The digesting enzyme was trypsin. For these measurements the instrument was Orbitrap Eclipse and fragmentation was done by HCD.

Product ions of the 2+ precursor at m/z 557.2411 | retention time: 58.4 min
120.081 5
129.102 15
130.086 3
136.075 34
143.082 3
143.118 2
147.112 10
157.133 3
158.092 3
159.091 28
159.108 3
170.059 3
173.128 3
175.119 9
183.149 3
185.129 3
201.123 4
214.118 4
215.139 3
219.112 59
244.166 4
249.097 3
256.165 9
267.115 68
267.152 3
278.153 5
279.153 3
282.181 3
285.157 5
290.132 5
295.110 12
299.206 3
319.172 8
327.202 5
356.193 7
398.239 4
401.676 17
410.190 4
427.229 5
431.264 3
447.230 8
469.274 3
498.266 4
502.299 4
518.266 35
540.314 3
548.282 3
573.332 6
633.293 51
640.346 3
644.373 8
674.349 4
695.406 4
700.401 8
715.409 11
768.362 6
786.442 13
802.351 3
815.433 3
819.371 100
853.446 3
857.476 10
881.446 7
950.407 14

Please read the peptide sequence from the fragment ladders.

In neutral form, the 2+ precursor at m/z 557.2411 has a mass of 1112.468 Da.

From the C-terminus, the y series, with water plus one proton (19.018) as its origin:
y1 175.119: +156.101 = R
y3 319.172: +144.053 = possibly G + S (order not shown)
y4 447.230: +128.058 = Q
y5 518.266: +71.036 = A
y6 633.293: +115.027 = D
y7 819.371: +186.078 = W
y8 950.407: +131.036 = M
MH+ minus the last y ion: 163.07 = Y

These singly charged ions give only part of the sequence: YMWDAQ<gap 144.053>R.

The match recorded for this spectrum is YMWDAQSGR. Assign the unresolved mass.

SG accounts for the 144.053 gap (calc. 144.053).
Calculated mass 1112.471 Da; observed 1112.468 Da.

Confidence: 99%
Peak assignments:
136.075 Imm-Y
158.092 y1-NH3
159.091 Imm-W
175.119 y1
267.115 a2
295.110 b2
319.172 y3
401.676 y7-NH3^2
410.190 y7^2
447.230 y4
518.266 y5
633.293 y6
802.351 y7-NH3
819.371 y7
950.407 y8
Apparently also in the isolation window: AAIAAAAAAAAAAK/2 at m/z 556.82, with b2 143.082, y1 147.112, b3 256.165, b4 327.202, b5 398.239, b6 469.274, y6 502.299, b7 540.314, y7 573.332, y8 644.373, y9 715.409, y10 786.442, y11 857.476